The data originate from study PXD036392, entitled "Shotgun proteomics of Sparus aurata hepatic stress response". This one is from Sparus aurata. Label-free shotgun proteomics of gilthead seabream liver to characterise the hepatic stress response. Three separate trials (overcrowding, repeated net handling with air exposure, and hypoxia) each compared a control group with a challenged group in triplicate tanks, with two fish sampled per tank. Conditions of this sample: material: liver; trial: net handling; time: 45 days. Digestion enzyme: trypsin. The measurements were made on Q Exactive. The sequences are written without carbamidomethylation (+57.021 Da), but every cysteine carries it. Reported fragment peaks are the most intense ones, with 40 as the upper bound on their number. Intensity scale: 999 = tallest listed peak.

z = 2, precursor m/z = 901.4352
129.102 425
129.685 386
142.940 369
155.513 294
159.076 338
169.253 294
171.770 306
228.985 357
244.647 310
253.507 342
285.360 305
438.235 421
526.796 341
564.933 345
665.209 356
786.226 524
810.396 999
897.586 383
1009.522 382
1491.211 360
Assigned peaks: y1-H2O (129.10) | b2 (159.08) | y3 (438.24) | y7 (810.40) | y9 (1009.52)
Best candidate: SAGTFDDVAKPTSSYQK (90%)
Calculated monoisotopic mass: 1800.8530 Da
Intensity explained: 33%
Bonds covered: 4 of 16
Organism: Sparus aurata
Neutral mass: 1800.856 Da
Order taken from the database: S1-A2, G3-V8, A9-K10, P11-S14, Y15-K17